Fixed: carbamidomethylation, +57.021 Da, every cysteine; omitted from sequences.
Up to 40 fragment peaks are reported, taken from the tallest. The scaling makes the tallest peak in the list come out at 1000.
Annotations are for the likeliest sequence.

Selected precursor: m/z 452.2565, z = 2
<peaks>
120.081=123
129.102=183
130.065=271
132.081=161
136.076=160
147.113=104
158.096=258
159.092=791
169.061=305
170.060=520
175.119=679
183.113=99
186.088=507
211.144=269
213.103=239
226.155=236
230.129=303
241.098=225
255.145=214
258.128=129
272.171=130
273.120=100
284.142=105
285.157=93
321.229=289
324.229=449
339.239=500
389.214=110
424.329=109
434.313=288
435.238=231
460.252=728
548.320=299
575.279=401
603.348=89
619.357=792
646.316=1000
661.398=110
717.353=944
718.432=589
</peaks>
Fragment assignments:
- immonium Y, 136.076
- b2-17, 169.061
- y1, 175.119
- b2, 186.088
- y2-17, 255.145
- y2, 272.171
- b3, 285.157
- y3, 435.238
- y4, 548.320
- y5, 619.357
- y6, 718.432
Likeliest peptide: GQVAIYPR
ID confidence: 0.99
Calculated mass: 902.4974 Da | Explained intensity: 30% | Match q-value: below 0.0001 | Neutral mass: 902.498 Da | Residues the ladder does not order: G1-Q2

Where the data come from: Species: Moorella thermoacetica ATCC 39073. Proteolytic enzyme: trypsin. Instrument: Orbitrap Fusion Lumos (fragmentation by HCD).